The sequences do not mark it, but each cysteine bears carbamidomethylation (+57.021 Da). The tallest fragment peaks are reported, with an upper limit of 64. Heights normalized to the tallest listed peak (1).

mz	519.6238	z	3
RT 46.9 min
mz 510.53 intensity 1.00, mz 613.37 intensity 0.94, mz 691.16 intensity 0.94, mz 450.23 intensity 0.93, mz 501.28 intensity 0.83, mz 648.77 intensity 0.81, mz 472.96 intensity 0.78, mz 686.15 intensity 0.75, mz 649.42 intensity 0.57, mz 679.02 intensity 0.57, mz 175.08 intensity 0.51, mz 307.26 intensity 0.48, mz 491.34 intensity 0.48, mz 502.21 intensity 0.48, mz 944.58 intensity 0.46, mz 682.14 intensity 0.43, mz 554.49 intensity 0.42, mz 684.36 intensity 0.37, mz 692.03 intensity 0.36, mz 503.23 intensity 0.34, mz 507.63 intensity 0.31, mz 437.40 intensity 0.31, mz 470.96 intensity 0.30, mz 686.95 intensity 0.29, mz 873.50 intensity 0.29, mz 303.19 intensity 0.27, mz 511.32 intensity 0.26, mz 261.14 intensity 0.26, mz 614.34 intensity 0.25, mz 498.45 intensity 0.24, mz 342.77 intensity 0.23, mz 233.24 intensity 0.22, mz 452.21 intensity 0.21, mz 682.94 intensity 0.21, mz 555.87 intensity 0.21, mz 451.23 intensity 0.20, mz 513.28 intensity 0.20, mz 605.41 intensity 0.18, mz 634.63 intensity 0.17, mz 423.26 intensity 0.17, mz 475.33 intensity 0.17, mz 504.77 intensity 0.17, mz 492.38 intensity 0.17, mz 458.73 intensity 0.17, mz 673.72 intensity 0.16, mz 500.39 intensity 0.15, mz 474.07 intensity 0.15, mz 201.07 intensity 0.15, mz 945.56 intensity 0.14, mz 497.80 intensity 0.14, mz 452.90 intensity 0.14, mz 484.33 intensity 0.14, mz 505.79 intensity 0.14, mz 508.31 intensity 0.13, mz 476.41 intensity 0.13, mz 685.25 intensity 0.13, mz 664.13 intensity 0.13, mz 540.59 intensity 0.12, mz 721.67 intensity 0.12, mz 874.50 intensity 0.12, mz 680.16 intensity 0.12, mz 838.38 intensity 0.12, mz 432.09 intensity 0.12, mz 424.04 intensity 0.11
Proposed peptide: FLLKEELAYFQR
How sure: 0.99
Modified residues: none
Formula: C75H113N17O19
Calculated mass: 1555.8399 Da
Precursor error: +6.2 ppm
Intensity explained: 37%
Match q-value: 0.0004
Measured neutral mass: 1555.850 Da
Peptide ends: one end was not made by the enzyme
Order taken from the database: F1-L2, L3-L7
Interpreted peaks: 613.37 (y4), 450.23 (y3), 648.77 (y10++), 472.96 (b8++), 175.08 (y1), 944.58 (b8), 554.49 (b9++), 684.36 (y5), 437.40 (b7++), 873.50 (b7), 303.19 (y2), 261.14 (b2), 342.77 (y5++), 233.24 (a2), 451.23 (y3 M+1), 945.56 (b8 M+1), 484.33 (b4-H2O), 685.25 (y5 M+1), 874.50 (b7 M+1)

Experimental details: Conditions of this sample: run type: standard; material: synthetic tryptic peptide pool. For these measurements the instrument was Orbitrap Fusion ETD and fragmentation was done by CID. Fragment masses are of low resolution, good to about 0.5 m/z. The sample consists of synthetic peptides.